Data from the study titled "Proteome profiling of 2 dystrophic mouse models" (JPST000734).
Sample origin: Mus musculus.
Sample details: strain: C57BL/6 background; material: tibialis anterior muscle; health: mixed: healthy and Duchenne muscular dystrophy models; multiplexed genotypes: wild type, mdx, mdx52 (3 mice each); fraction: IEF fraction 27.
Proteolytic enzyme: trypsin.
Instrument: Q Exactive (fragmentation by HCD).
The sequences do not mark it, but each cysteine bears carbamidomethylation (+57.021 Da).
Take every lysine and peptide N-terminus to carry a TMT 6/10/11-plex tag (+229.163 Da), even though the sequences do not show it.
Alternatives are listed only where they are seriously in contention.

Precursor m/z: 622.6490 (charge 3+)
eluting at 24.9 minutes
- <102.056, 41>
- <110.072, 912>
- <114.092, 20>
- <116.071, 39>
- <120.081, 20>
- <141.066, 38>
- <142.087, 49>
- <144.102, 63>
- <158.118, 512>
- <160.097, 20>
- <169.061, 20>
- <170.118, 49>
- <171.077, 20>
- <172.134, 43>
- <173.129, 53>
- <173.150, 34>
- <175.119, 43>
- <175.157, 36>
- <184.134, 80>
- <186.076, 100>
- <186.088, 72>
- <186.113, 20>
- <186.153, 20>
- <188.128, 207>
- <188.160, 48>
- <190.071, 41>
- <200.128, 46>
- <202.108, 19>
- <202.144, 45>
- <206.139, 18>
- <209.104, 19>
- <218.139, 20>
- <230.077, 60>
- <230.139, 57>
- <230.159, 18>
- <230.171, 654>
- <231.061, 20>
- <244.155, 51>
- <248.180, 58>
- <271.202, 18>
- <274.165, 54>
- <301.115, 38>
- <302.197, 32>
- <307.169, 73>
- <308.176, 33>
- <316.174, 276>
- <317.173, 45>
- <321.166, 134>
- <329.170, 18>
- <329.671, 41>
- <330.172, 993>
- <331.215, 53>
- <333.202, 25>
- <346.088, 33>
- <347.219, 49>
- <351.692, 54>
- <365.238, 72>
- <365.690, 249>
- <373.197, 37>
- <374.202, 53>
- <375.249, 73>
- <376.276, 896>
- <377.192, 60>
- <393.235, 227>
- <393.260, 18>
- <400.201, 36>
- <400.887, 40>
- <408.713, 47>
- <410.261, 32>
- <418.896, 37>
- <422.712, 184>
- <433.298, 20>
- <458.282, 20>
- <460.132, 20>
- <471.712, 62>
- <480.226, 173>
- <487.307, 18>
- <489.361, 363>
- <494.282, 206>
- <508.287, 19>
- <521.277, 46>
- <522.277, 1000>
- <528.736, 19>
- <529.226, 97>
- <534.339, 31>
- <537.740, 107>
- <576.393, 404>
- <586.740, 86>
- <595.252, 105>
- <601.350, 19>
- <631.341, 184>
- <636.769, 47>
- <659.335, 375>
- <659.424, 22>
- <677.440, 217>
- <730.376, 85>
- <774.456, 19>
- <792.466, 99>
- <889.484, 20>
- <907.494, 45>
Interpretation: YEHANDDDTSLK (almost certain)
Modified residues: only the fixed ones | Formula: C74[13C]8H126N18[15N]2O29 | Monoisotopic mass: 1864.9209 Da | Precursor error: +2.3 ppm | Intensity explained: 72% | Source protein: Pyridoxal-dependent decarboxylase domain-containing protein 1 (Pdxdc1, Q99K01) | Protein positions: 525-536 | Species: Mus musculus | Precursor neutral mass: 1864.925 Da | Residues the ladder does not order: none
Ion assignments:
  102.056 Imm-E
  110.072 Imm-H
  186.088 int(AN)
  209.104 int(HA)
  230.077 int(ND)
  230.171 intact tag
  231.061 int(DD)
  301.115 int(AND)
  321.166 b3-H2O++
  330.172 b3++
  346.088 int(DDD)
  365.238 a1
  365.690 b4++
  376.276 y1
  393.235 b1
  422.712 b5++
  460.132 int(NDDD)
  471.712 b6-NH3++
  480.226 b6++
  489.361 y2
  494.282 a2
  522.277 b2
  528.736 b7-H2O++
  529.226 b7-NH3++
  537.740 b7++
  576.393 y3
  586.740 b8-NH3++
  595.252 b8++
  631.341 a3
  636.769 b9-H2O++
  659.335 b3
  659.424 y4-H2O
  677.440 y4
  730.376 b4
  774.456 y5-H2O
  792.466 y5
  889.484 y6-H2O
  907.494 y6